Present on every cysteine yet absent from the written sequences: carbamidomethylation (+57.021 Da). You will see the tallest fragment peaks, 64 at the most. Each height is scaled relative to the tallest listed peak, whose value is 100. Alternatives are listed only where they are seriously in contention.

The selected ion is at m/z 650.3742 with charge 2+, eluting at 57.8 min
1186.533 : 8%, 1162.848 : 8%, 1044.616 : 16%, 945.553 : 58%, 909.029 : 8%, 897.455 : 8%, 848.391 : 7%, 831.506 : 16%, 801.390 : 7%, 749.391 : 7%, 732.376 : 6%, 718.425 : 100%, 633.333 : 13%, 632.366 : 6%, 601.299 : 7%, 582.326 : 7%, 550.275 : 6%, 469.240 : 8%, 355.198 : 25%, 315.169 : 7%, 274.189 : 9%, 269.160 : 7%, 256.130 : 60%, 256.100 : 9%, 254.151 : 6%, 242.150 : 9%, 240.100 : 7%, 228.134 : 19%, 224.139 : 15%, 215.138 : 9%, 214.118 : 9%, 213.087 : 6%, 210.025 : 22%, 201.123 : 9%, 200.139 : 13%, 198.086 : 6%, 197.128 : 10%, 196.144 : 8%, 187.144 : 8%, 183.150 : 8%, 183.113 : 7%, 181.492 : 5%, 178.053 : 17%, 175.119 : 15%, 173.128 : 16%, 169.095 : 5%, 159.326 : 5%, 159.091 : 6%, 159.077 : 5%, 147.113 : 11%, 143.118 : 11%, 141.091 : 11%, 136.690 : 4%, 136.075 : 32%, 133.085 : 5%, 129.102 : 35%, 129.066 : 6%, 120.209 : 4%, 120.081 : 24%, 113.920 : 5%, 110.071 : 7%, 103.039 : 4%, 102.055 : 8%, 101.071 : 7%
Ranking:
#1 (+27.99)-QVVNIPSFIVR (90%)
Chemical formula: C60H98N16O16
Monoisotopic mass: 1298.7347 Da
Error: -0.6 ppm
Matched intensity: 47%
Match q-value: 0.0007
Observed mass: 1298.734 Da
Fragment ions: 175.119 [y1+] | 274.189 [y2+] | 718.425 [y6+] | 831.506 [y7+] | 945.553 [y8+] | 1044.616 [y9+] | 256.130 [b2+] | 355.198 [b3+] | 469.240 [b4+] | 582.326 [b5+] | 749.391 [b7-NH3+] | 129.066 [a1+] | 228.134 [a2+] | 214.118 [internal VN] | 101.071 [immonium Q] | 120.081 [immonium F]

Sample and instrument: The biological source of the sample is Mus musculus. Conditions of this sample: material: keratinocytes; genotype: Cre-inducible TurboID-MAP3K1 transgenic. Protease for the digest: trypsin. Fragmentation was carried out by HCD, with Orbitrap Eclipse as the instrument.